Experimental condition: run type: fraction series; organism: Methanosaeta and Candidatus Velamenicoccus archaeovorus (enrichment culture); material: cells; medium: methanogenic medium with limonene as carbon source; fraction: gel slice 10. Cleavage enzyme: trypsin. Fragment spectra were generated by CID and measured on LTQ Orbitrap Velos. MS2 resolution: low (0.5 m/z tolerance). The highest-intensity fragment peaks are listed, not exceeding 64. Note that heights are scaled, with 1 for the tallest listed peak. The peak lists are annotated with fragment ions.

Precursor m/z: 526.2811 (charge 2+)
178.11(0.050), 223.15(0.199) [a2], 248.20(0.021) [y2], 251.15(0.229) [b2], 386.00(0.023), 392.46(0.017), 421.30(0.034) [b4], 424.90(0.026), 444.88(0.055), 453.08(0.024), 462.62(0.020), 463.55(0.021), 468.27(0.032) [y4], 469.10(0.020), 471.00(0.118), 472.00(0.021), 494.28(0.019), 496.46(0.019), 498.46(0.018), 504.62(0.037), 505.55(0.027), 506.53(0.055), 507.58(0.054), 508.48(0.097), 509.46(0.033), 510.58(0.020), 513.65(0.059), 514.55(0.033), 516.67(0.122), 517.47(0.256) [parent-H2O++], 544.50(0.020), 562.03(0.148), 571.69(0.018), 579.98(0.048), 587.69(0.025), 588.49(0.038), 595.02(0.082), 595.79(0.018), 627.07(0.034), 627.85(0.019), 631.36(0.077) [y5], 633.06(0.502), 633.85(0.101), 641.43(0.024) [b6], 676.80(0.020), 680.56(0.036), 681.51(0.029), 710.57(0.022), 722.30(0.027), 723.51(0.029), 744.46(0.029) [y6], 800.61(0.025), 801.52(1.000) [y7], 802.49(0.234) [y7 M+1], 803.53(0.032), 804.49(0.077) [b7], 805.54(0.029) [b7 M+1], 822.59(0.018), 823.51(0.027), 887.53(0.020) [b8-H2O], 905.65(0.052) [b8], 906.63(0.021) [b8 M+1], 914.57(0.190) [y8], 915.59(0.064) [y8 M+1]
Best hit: HIGIYGYTK
Reliability: confident, 99%
Calculated mass: 1050.5498 Da | Precursor mass error: -2.1 ppm | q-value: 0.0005